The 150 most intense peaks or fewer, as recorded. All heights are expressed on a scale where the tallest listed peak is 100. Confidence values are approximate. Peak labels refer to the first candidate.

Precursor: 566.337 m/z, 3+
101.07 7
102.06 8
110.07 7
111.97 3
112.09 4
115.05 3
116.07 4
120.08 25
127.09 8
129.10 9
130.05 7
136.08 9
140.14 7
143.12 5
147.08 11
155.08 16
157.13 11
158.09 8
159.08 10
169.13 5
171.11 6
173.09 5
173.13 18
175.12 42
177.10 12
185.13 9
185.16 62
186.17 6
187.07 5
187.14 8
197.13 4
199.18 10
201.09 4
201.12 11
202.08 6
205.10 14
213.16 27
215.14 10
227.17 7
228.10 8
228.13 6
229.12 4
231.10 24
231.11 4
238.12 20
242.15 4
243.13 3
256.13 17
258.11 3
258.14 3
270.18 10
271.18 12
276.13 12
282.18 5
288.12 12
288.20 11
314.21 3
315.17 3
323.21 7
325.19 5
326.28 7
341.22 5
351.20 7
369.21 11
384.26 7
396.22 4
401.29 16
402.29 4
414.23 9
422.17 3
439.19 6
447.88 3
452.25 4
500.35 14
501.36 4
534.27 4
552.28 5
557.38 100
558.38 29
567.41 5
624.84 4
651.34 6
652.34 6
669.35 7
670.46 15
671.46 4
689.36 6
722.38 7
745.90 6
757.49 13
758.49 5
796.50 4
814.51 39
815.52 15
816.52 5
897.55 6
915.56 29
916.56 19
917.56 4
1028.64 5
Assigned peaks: [(175.12, "y1 +R"), (288.20, "y2 +L"), (401.29, "y3 +I"), (500.35, "y4 +V"), (557.38, "y5 +G"), (670.46, "y6 +I"), (757.49, "y7 +S"), (814.51, "y8 +G"), (915.56, "y9 +T"), (1028.64, "y10 +I"), (213.16, "b2 +IV"), (414.23, "b4 +SN"), (669.35, "b7 +PGT"), (158.09, "y1-17"), (271.18, "y2-17"), (384.26, "y3-17"), (796.50, "y8-18"), (897.55, "y9-18"), (282.18, "b3-18"), (396.22, "b4-18"), (651.34, "b7-18"), (185.16, "a2"), (127.09, "internal PG-28"), (143.12, "internal IG-28"), (155.08, "internal PG"), (159.08, "internal GT"), (171.11, "internal IG"), (173.13, "internal SI-28"), (187.14, "internal TI-28"), (197.13, "internal TI-18"), (199.18, "internal IL-28"), (201.12, "internal SI"), (202.08, "internal SN"), (215.14, "internal TI"), (227.17, "internal IL"), (238.12, "internal PGT-18"), (256.13, "internal PGT"), (258.14, "internal GSI"), (270.18, "internal IGV"), (315.17, "internal GSIG"), (369.21, "internal PGTI"), (112.09, "imm. R-17"), (186.17, "a2+i"), (402.29, "y3+i"), (501.36, "y4+i"), (558.38, "y5+i"), (671.46, "y6+i"), (758.49, "y7+i"), (815.52, "y8+i"), (816.52, "y8+2i"), (916.56, "y9+i"), (917.56, "y9+2i")]
Putative peptide: IVSNPGTITGSIGVILR (prob. 99%)
PTMs: none | Chemical formula: C75H133N21O23 | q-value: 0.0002 | Observed mass: 1695.989 Da | Order taken from the database: I1-V2, S3-N4, P5-T7

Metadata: Sample source (organism): Synechococcus elongatus PCC 7942 = FACHB-805. Conditions of this sample: strain: PCC 7942; material: isolated thylakoid membranes; genotype: wild type; medium: BG11; treatment: growth light (40 µmol photons m-2 s-1); time: 14 days. Proteins were cut into peptides with trypsin. Spectra were acquired on Q Exactive.